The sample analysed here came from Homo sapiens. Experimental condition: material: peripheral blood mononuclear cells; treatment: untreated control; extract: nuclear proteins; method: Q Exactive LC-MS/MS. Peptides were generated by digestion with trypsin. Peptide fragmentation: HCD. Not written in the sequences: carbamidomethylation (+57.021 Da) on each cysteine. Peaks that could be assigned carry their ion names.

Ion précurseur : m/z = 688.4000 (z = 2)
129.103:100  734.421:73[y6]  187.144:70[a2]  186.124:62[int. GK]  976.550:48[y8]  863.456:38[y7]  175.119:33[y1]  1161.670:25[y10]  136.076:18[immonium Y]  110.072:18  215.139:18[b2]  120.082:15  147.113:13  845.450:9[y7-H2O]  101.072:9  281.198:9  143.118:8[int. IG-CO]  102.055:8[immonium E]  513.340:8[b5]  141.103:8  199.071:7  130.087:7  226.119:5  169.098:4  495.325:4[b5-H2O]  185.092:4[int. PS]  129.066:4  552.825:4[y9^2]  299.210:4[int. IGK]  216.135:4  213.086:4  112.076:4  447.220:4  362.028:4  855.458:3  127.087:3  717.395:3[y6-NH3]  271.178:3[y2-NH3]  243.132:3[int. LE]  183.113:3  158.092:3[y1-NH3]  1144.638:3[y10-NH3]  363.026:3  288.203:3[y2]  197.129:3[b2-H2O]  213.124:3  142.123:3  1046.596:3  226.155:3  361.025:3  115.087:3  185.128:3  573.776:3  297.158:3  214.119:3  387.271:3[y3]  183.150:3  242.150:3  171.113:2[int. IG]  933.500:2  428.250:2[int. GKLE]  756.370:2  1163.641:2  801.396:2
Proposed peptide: TIGKLEPSYVIR
Estimated confidence: 0.99
Could also be: none found
Chemical formula: C63H106N16O18 | Share of listed intensity explained: 63% | Observed mass: 1374.785 Da